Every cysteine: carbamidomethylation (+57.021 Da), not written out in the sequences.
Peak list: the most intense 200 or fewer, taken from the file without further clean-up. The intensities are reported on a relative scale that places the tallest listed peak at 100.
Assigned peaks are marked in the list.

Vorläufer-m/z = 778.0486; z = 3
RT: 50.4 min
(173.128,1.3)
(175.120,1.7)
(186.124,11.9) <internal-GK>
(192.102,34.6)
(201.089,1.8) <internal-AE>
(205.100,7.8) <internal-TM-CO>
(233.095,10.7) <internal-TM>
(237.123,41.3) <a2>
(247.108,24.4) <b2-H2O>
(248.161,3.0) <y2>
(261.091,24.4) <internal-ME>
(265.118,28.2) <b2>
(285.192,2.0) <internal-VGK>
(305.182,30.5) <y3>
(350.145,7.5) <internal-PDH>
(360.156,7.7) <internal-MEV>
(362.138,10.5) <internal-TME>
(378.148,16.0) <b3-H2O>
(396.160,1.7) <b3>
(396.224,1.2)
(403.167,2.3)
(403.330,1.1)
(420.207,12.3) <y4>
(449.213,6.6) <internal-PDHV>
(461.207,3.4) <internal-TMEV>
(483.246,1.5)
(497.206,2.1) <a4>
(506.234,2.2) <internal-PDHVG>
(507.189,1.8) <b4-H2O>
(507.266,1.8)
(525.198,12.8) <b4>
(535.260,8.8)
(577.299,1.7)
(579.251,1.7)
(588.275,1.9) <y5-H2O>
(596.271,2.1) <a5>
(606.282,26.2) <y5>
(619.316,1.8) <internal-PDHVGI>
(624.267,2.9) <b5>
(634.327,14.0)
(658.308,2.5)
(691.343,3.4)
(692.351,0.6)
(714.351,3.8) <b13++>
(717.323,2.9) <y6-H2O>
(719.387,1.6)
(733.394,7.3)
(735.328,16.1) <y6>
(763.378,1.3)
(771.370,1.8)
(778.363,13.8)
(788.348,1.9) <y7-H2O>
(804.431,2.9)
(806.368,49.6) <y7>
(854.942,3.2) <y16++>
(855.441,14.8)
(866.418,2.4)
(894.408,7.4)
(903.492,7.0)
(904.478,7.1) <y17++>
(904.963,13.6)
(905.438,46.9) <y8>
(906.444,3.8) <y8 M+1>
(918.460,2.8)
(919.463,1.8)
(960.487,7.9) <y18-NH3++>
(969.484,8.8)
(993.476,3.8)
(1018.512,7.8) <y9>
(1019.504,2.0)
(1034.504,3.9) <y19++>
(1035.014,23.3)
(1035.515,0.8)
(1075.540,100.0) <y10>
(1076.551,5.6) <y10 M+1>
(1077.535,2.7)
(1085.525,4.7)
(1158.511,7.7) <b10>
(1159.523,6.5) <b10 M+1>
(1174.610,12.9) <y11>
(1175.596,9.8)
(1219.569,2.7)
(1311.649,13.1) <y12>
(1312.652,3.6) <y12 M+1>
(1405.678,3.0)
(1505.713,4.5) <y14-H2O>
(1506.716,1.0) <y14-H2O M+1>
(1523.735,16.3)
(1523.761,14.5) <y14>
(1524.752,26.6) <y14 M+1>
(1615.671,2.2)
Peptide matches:
  YTMEVGKPDHVGIVAEWDGTK (0.99)
Cleavages seen: 16 of 20
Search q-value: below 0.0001
Species: Sordaria macrospora
Residues the ladder does not order: Y1-T2, G6-K7, P8-D9, T20-K21

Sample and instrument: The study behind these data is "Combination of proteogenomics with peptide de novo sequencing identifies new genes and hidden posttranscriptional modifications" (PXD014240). The sample comes from Sordaria macrospora. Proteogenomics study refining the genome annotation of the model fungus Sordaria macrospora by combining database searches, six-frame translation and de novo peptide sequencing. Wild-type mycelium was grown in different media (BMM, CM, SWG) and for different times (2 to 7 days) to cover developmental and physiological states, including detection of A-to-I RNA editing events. Experimental condition: strain: R19027 (wild type); genotype: wild type; genome: PRJNA391581; material: mycelium; time: 7 days; medium: BMM liquid medium; method: trypsin digestion, pH 8. The proteins underwent trypsin digestion.